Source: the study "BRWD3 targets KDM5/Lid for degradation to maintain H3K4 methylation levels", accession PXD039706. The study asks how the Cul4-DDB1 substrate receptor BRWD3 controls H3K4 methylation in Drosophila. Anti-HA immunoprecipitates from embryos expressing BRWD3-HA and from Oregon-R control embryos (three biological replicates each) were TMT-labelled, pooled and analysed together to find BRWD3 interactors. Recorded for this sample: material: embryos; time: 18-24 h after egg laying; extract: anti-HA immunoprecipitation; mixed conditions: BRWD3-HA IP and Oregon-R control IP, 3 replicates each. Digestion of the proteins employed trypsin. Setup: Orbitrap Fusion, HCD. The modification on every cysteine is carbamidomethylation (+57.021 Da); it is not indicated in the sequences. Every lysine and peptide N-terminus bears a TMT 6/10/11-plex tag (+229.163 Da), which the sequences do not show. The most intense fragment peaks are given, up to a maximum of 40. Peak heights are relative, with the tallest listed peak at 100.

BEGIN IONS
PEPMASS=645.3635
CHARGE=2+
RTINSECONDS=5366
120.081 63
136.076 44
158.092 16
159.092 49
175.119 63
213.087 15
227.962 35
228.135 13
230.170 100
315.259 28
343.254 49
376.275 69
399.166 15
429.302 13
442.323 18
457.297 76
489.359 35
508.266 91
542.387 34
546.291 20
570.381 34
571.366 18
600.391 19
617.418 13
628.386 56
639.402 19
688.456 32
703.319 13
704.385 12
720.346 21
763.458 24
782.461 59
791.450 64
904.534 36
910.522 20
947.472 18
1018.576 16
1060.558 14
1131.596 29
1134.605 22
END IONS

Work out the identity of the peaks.
y1 +R: 175.119
y3 +WF: 508.266
y5 +PD: 720.346
y7 +NI: 947.472
b1 +L: 343.254
b2 +N: 457.297
b3 +I: 570.381
b5 +PD: 782.461
y1-NH3: 158.092
y5-NH3: 703.319
a1: 315.259
a2: 429.302
a3: 542.387
int PD: 213.087
int NI: 228.135
int PDW: 399.166
immonium F: 120.081
immonium W: 159.092
tag ion: 230.170

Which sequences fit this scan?
LNIPDWFR 0.95

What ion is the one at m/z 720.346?
Ion: y5. m/z: 720.346. Corresponds to the last 5 residues (PDWFR), charge 1+.